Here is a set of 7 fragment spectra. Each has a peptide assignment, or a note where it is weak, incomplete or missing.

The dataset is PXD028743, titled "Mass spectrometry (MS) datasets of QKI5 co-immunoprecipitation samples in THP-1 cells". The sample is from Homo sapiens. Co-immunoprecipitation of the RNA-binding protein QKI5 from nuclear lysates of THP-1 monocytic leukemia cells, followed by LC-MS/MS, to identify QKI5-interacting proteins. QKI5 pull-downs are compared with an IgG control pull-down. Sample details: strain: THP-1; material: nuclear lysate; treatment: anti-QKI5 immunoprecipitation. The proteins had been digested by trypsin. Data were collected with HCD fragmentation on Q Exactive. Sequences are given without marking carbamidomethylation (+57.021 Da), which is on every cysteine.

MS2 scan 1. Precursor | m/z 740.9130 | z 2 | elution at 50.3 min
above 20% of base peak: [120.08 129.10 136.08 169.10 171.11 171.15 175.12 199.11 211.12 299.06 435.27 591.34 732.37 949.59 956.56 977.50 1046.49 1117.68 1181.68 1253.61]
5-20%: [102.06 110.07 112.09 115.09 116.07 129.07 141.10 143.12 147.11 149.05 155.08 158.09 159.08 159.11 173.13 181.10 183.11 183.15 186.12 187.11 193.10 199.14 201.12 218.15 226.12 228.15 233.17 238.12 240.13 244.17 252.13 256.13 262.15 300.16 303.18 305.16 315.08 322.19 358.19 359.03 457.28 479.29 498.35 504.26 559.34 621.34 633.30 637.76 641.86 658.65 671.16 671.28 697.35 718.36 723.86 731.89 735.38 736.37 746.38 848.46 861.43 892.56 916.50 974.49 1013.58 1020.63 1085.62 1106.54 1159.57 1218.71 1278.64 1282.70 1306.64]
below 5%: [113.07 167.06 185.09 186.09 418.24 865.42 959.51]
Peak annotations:
175.12  y_1
498.35  y_4
956.56  y_8
1013.58  y_9
1181.68  y_11
591.34  y_11²⁺
641.86  y_12²⁺
199.11  b_2
300.16  b_3
158.09  y_1-NH3
949.59  y_9-CH4SO
1020.63  y_10-CH4SO
1117.68  y_11-CH4SO
559.34  y_11-CH4SO²⁺
181.10  b_2-H2O
171.11  a_2
226.12  internal PAG
238.12  internal GPT-H2O
256.13  internal GPT
112.09  immonium R-NH3
Assignment: TPTPAGPTIM[Oxidation]PLIR (highly likely)
Organism: Homo sapiens
Measured neutral mass: 1479.811 Da
Stretches of unproven order: T1-P2, P4-A5, P7-M10, P11-I13

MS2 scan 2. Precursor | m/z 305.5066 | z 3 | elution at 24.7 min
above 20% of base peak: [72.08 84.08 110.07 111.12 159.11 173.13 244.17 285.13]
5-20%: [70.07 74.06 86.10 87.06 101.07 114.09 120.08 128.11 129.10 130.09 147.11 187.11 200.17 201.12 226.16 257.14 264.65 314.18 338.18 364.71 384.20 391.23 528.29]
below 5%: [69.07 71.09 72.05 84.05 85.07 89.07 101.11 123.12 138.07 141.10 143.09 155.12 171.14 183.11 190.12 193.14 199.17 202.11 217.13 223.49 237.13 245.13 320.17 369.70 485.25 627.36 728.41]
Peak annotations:
147.11  y_1
74.06  y_1²⁺
391.23  y_3
528.29  y_4
264.65  y_4²⁺
627.36  y_5
314.18  y_5²⁺
728.41  y_6
364.71  y_6²⁺
187.11  b_2
129.10  y_1-H2O
130.09  y_1-NH3
159.11  a_2
173.13  internal TV-CO
201.12  internal TV
237.13  internal VH
338.18  internal TVH
72.08  immonium V
84.08  immonium K-NH3
86.10  immonium L/I
101.11  immonium K
110.07  immonium H
Assignment: VSTVHIMK (highly likely)
Measured neutral mass: 913.498 Da
Stretches of unproven order: V1-S2, I6-M7

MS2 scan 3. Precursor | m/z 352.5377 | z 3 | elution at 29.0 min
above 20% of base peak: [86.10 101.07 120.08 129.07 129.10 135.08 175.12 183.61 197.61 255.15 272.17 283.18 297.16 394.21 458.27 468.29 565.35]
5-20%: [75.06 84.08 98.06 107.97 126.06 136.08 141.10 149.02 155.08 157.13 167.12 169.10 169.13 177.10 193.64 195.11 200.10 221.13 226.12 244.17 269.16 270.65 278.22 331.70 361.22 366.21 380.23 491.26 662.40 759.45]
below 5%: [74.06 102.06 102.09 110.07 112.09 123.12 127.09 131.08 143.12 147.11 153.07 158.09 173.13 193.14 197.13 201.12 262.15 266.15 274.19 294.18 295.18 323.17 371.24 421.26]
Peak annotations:
175.12  y_1
272.17  y_2
371.24  y_3
468.29  y_4
565.35  y_5
283.18  y_5²⁺
662.40  y_6
331.70  y_6²⁺
759.45  y_7
380.23  y_7²⁺
129.07  b_2
200.10  b_3
297.16  b_4
394.21  b_5
491.26  b_6
158.09  y_1-NH3
255.15  y_2-NH3
101.07  a_2
269.16  a_4
366.21  a_5
141.10  internal AP-CO
167.12  internal PP-CO
169.10  internal AP
169.13  internal PV-CO
195.11  internal PP
197.13  internal PV
266.15  internal APP
294.18  internal PPV
112.09  immonium R-NH3
Assignment: GAAPPPPPVPR (almost certain)
Organism: Homo sapiens
Measured neutral mass: 1054.591 Da
Stretches of unproven order: G1-A2

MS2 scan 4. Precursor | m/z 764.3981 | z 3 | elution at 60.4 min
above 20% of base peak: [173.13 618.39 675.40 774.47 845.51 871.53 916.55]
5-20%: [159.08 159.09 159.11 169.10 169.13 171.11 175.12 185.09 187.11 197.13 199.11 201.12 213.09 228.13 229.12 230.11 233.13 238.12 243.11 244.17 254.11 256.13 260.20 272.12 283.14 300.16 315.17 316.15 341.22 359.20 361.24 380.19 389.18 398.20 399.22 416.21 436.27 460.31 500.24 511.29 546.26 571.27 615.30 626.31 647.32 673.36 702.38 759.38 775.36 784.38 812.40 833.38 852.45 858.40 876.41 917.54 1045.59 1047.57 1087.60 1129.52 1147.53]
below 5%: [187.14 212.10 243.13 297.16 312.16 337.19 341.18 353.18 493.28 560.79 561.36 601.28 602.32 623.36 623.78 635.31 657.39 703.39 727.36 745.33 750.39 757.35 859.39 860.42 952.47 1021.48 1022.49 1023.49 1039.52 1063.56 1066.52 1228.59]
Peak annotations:
260.20  y_2
361.24  y_3
460.31  y_4
561.36  y_5
618.39  y_6
675.40  y_7
774.47  y_8
845.51  y_9
916.55  y_10
657.39  y_7-H2O
212.10  internal SAA-H2O
228.13  internal AVG
230.11  internal SAA
254.11  internal PSS-H2O
272.12  internal PSS
315.17  internal VGGT
Assignment: [Acetyl]-ADIVM[Oxidation]TQTPSSVSAAVGGTVTIK (highly likely)
Measured neutral mass: 2290.172 Da
Stretches of unproven order: A1-S13, I22-K23

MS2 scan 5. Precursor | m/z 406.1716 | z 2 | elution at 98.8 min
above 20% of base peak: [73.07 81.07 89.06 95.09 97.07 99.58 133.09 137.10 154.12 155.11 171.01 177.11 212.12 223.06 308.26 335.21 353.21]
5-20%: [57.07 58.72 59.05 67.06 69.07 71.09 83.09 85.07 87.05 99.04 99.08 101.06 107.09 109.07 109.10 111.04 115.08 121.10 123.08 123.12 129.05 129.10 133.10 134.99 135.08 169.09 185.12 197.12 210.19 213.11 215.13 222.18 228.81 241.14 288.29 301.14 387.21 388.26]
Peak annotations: no ion series assigned
Assignment: no confident match
Measured neutral mass: 810.329 Da

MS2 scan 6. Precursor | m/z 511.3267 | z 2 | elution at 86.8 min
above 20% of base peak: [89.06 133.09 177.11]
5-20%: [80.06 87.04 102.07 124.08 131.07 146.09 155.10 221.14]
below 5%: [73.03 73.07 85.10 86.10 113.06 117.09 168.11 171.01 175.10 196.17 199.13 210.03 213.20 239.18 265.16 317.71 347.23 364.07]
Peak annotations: no ion series assigned
Assignment: unknown
Measured neutral mass: 1020.639 Da

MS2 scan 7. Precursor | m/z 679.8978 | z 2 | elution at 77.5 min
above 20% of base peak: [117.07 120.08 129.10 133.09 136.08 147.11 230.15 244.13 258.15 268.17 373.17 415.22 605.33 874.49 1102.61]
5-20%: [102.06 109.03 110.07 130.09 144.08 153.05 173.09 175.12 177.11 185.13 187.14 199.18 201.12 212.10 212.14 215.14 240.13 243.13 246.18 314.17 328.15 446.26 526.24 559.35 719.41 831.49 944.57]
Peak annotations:
147.11  y_1
246.18  y_2
605.33  y_5
831.49  y_7
944.57  y_8
173.09  b_2
415.22  b_4
129.10  y_1-H2O
130.09  y_1-NH3
268.17  b_3-H2O
102.06  immonium E
120.08  immonium F
Assignment: ATLEILIPDFVK (highly likely)
Organism: Homo sapiens
Measured neutral mass: 1357.781 Da
Stretches of unproven order: A1-T2, L3-E4, P8-F10